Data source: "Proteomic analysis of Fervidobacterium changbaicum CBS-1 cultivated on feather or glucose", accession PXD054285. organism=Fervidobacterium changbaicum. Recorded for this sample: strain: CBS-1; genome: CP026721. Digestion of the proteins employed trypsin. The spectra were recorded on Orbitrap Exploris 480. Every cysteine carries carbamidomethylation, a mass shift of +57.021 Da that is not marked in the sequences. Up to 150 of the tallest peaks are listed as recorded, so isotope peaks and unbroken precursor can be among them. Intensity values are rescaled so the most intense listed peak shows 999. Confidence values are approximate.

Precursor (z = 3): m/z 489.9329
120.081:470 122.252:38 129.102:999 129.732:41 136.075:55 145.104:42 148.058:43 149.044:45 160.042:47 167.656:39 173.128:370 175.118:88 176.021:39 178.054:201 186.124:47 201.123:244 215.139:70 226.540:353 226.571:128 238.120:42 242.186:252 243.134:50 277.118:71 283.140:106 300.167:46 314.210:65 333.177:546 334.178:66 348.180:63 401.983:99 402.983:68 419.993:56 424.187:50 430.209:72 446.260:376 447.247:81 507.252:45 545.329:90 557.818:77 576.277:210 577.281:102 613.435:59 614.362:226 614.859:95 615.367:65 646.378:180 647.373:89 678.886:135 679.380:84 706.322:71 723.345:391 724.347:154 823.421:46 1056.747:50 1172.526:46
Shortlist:
1. NGKFEFVTVIKGE (prob. 99%)
Bond coverage: 8 of 12 | Protein match: Branched-chain amino acid ABC transporter substrate-binding protein (CBS1_07660, A0ABX5QSW6) | Position in protein: 361-373 | Taxon: Fervidobacterium changbaicum | Order not fixed by the main ion series: N1-K3, F4-E5, K11-G12
Fragment matches: y3 333.18, Imm-F 120.08, b6 723.35, y4 446.26, b5 576.28, y6 646.38, b6 M+1 724.35, b3-NH3 283.14, b5 M+1 577.28, y5 545.33, b4-NH3 430.21, b6-NH3 706.32, y3 M+1 334.18, internal TVI 314.21, internal FEF 424.19, b3 300.17, y1 148.06